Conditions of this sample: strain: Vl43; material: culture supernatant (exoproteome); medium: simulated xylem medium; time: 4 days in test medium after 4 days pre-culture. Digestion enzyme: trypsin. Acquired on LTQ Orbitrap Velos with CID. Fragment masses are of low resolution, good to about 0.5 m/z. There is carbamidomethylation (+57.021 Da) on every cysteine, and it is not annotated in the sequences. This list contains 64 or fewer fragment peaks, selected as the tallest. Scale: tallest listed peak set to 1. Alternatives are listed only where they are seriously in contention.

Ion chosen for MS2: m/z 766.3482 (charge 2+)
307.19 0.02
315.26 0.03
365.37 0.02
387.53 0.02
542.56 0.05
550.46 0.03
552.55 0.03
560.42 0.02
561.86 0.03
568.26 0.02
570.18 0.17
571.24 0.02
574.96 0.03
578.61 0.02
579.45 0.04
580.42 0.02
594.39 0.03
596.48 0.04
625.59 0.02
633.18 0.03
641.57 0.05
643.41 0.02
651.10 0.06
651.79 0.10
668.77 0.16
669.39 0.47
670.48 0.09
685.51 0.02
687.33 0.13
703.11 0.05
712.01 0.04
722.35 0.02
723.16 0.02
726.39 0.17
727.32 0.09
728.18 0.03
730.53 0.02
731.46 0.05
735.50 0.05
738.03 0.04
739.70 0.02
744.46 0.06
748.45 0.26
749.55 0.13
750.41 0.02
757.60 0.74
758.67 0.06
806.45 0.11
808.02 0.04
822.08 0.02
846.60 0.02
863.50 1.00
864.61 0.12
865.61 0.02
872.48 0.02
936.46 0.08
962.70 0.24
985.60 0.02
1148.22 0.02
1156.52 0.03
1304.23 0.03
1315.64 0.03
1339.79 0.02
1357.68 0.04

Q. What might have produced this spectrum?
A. {"GTGCGHVGPINCFR": "near certain"}

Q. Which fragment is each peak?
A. y4 at 596.48; y6 at 806.45; y7 at 863.50; y8 at 962.70; y9^2 at 550.46; y12^2 at 687.33; y13^2 at 738.03; b6 at 570.18; b7 at 669.39; b8 at 726.39; b10 at 936.46; b13 at 1357.68; precursor-18^2 at 757.60; b6 M+1 at 571.24; b7 M+1 at 670.48; b8 M+1 at 727.32; y7 M+1 at 864.61

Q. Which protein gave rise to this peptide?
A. Uncharacterized protein (HYQ45_014181, A0A8I3AIR0), residues 185 to 198 (not unique: other genes encoding it, 2).

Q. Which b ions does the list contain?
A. b6, b7, b8, b10 and b13.

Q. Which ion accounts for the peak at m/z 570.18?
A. m/z 570.18 is labelled b6, which refers to the first 6 residues (GTGCGH), charge 1+.